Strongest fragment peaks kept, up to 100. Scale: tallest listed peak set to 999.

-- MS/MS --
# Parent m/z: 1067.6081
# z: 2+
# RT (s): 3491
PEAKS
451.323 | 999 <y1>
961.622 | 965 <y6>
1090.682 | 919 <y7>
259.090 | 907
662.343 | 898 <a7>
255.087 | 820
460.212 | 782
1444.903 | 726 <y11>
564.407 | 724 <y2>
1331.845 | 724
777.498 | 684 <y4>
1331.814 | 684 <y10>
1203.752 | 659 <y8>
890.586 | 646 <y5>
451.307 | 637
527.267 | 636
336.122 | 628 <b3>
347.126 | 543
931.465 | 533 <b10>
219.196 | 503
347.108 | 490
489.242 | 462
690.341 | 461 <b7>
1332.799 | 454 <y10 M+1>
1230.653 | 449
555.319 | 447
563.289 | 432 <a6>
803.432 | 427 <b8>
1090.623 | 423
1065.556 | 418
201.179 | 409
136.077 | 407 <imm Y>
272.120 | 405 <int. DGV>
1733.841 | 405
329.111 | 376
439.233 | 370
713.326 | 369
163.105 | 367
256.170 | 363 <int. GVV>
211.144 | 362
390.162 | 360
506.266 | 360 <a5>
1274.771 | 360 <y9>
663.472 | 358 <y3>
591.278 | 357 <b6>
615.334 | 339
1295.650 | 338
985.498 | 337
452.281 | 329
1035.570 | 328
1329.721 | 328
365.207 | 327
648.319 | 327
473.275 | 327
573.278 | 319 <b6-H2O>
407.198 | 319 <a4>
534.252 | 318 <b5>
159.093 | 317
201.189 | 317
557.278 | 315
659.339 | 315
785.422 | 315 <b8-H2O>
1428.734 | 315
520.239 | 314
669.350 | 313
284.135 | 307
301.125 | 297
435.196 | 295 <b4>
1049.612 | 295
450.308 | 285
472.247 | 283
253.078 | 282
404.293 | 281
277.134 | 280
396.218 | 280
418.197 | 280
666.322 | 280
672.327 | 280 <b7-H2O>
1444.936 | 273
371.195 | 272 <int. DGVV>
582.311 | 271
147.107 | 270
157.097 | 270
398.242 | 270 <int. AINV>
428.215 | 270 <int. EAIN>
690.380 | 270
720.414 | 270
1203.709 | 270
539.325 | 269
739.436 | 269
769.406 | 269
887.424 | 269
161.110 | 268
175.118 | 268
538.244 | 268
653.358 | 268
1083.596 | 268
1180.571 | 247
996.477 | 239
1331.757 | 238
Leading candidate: YDGVVGVLGAIEAINVLK[iTRAQ8plex]
P(correct): 0.99
Calculated monoisotopic mass: 2133.2352 Da; Precursor mass error: -15.7 ppm; Share of listed intensity explained: 40%; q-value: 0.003; Neutral mass: 2133.202 Da

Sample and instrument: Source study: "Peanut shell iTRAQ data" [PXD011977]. In terms of species, the sample is from Arachis hypogaea. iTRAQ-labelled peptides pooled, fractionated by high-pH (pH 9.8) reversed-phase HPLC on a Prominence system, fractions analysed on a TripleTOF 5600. Sample conditions: run type: fraction series; material: shell; extract: high-pH reversed-phase peptide fraction; itraq channels: mixed treatment conditions. Peptides were produced with trypsin as the protease. Instrument | TripleTOF 5600.